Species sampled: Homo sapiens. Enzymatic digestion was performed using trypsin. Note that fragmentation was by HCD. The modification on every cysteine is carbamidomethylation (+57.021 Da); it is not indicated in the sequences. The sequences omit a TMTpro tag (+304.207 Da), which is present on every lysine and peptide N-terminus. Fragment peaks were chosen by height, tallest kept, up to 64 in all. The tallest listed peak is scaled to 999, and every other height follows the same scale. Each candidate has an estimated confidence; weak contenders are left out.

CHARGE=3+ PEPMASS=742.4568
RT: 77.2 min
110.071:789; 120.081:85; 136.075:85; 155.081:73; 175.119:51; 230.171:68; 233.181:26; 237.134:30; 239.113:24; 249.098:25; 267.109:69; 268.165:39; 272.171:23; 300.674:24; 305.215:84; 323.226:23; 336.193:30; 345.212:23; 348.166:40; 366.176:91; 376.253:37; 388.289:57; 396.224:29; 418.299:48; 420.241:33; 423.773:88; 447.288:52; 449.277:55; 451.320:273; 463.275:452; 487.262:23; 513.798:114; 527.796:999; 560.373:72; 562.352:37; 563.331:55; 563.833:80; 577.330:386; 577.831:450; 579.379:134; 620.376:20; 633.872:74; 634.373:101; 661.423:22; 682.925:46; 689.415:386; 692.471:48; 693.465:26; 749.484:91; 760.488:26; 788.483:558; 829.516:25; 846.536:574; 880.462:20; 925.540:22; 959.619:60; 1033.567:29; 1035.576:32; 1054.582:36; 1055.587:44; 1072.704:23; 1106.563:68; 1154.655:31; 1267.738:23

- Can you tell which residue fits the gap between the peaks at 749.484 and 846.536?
  gap=97.052; residue=proline (P); residue mass=97.053

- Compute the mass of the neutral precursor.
  A neutral mass of 2224.349 Da follows from (m/z − 1.00728) × 3.

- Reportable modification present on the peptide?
  None.

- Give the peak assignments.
  * 451.320 = y1 +K
* 579.379 = y2 +Q
* 749.484 = y4 +GL
* 846.536 = y5 +P
* 423.773 = y5 2+
* 959.619 = y6 +L
* 1072.704 = y7 +L
* 376.253 = b1 +A
* 447.288 = b2 +A
* 560.373 = b3 +I
* 689.415 = b4 +E
* 788.483 = b5 +V
* 925.540 = b6 +H
* 463.275 = b6 2+
* 1054.582 = b7 +E
* 527.796 = b7 2+
* 577.330 = b8 2+ +V
* 633.872 = b9 2+ +L
* 562.352 = y2-NH3
* 829.516 = y5-NH3
* 661.423 = a4
* 760.488 = a5
* 155.081 = internal-PG
* 237.134 = internal-VH
* 239.113 = internal-HE-CO
* 249.098 = internal-HE-H2O
* 267.109 = internal-HE
* 268.165 = internal-LPG
* 348.166 = internal-EVH-H2O
* 366.176 = internal-EVH
* 396.224 = internal-PGLQ
* 110.071 = imm H
* 305.215 = intact tag
* 577.831 = b8 2+ isotope
* 634.373 = b9 2+ isotope
* 1055.587 = b7 isotope

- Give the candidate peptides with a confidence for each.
  AAIEVHEVLLPGLQK (0.99)

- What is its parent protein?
  Fumarate hydratase, mitochondrial (FH, P07954), residues 199 to 213.

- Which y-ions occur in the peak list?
  y1, y2, y4, y5, y6 and y7.

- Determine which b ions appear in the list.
  b1, b2, b3, b4, b5, b6, b7, b8 and b9.